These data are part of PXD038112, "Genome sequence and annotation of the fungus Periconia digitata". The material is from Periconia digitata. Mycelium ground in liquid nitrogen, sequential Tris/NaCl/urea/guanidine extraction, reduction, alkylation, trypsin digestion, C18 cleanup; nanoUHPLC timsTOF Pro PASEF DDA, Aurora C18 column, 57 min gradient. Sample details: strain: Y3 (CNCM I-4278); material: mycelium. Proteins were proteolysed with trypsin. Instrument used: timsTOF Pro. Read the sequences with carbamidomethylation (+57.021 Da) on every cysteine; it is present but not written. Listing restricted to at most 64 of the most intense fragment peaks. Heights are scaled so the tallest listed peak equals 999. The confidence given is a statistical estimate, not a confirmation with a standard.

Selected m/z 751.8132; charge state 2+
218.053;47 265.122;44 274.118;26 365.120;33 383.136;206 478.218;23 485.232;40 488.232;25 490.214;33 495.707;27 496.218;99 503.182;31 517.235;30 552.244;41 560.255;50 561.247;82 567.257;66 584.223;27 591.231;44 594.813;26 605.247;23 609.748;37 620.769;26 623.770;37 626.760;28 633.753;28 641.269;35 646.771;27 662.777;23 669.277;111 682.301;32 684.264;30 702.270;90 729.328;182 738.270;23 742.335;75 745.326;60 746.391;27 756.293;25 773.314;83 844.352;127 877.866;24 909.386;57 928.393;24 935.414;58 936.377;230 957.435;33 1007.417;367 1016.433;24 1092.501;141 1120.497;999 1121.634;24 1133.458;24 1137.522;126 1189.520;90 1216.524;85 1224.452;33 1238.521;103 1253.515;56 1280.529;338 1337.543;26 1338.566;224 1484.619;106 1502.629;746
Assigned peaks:
1120.497,b_10
1502.629,precursor
1007.417,b_9
1280.529,b_11
936.377,b_8
383.136,y_3
1092.501,a_10
669.277,b_12++
1238.521,y_11
496.218,y_4
702.270,b_6
773.314,b_7
567.257,y_5
745.326,a_7
552.244,b_10-NH3++
684.264,b_6-H2O
1337.543,b_12
274.118,internal-LC
756.293,b_7-NH3
Candidate sequences:
* YTGENHAYALCGF	secure
Elemental formula: C67H91N17O21S; Monoisotopic mass: 1501.6296 Da; Mass error: -11.8 ppm; Explained intensity: 62%; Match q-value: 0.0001; Source protein: 40S ribosomal protein S21 (PDIGIT_LOCUS8004, A0A9W4UFA6); Residues: 45-57; Organism: Periconia digitata; Neutral mass: 1501.612 Da